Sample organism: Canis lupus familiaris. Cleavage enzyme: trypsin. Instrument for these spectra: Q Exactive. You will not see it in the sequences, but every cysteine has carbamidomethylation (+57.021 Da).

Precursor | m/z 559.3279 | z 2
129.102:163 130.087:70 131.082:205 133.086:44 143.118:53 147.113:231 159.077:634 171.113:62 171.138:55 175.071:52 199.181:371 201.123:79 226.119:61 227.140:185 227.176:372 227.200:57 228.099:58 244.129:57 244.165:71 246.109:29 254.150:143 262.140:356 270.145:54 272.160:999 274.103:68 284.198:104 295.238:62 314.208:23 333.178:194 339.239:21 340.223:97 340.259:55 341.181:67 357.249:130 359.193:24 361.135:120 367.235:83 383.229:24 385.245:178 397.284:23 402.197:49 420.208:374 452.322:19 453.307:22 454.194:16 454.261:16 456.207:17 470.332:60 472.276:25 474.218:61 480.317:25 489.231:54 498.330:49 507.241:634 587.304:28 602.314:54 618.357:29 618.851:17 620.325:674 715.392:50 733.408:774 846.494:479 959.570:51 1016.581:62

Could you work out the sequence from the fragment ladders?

The neutral mass is 1116.641 Da for the 2+ precursor at m/z 559.3279.

Take water plus a proton (19.018) as the start and read the y series from the C-terminus:
y1 147.113: +128.095 = K
y2 262.140: +115.027 = D
y3 333.178: +71.038 = A
y4 420.208: +87.030 = S
y5 507.241: +87.033 = S
y6 620.325: +113.084 = L/I
y7 733.408: +113.083 = L/I
y8 846.494: +113.086 = L/I
y9 959.570: +113.076 = L/I
From: last y ion; to: whole peptide (MH+); difference: 158.08 = a mass that would fit A + S, or G + T

The b ladder begins at 1.007 (a proton) and is read from the N-terminus:
b2 159.077: +158.070 = a mass that would fit A + S, or G + T
b3 272.160: +113.083 = L/I
b4 385.245: +113.085 = L/I
b5 498.330: +113.085 = L/I

Putting the steps together: [gap 158.070]LLLLSSADK. This is not a full sequence. Leu and Ile weigh the same, so both are written L.

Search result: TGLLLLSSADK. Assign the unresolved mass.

158.070: TG, 158.069 by calculation
Peptide mass: 1116.639 Da (calculated).

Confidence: confident
Peak labels: 129.102 -> y1-H2O | 130.087 -> y1-NH3 | 131.082 -> a2 | 143.118 -> GL-CO internal | 147.113 -> y1 | 159.077 -> b2 | 171.113 -> GL internal | 175.071 -> SS internal | 199.181 -> LL-CO internal | 201.123 -> LS internal | 227.176 -> LL internal | 228.099 -> SSA-H2O internal | 244.129 -> y2-H2O | 244.165 -> a3 | 246.109 -> SSA internal | 254.150 -> b3-H2O | 262.140 -> y2 | 272.160 -> b3 | 274.103 -> SAD internal | 284.198 -> GLL internal | 314.208 -> LLS internal | 333.178 -> y3 | 340.259 -> LLL internal | 357.249 -> a4 | 359.193 -> LSSA internal | 361.135 -> SSAD internal | 367.235 -> b4-H2O | 385.245 -> b4 | 397.284 -> GLLL internal | 402.197 -> y4-H2O | 420.208 -> y4 | 470.332 -> a5 | 480.317 -> b5-H2O | 489.231 -> y5-H2O | 498.330 -> b5 | 507.241 -> y5 | 602.314 -> y6-H2O | 620.325 -> y6 | 715.392 -> y7-H2O | 733.408 -> y7 | 846.494 -> y8 | 959.570 -> y9